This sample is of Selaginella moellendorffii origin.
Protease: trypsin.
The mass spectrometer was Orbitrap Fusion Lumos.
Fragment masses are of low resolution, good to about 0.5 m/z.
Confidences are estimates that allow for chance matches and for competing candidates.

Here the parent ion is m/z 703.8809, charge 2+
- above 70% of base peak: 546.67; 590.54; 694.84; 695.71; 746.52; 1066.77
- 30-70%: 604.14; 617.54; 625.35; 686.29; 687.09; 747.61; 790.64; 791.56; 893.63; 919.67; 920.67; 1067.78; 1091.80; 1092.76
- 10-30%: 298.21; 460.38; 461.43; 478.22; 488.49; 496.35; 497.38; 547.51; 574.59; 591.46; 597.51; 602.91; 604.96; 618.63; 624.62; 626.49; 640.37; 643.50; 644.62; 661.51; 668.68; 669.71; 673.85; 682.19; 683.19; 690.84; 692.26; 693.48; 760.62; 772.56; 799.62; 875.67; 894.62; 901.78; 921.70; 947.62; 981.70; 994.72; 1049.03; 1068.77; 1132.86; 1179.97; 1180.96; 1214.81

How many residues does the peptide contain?
Number of residues: 13.

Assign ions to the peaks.
1066.77 y9 | 590.54 y5 | 694.84 precursor-H2O 2+ | 919.67 y8 | 1067.78 y9 M+1 | 790.64 y7 | 617.54 b6 | 920.67 y8 M+1 | 791.56 y7 M+1 | 488.49 b5 | 591.46 y5 M+1 | 461.43 y4 | 668.68 y12 2+ | 618.63 b6 M+1 | 1132.86 b11 | 799.62 b8-H2O | 460.38 y8 2+ or a5 | 772.56 y7-H2O

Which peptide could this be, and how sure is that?
AGVLFESLEDAKK [0.99]

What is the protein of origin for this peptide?
Uncharacterized protein (SELMODRAFT_425597, D8STM0), residues 53 to 65.

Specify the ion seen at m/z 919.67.
m/z 919.67 is identified as y8, representing the last 8 residues (ESLEDAKK), charge 1+.

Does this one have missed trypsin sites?
Uncut after K12; total 1.

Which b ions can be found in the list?
b5, b6 and b11.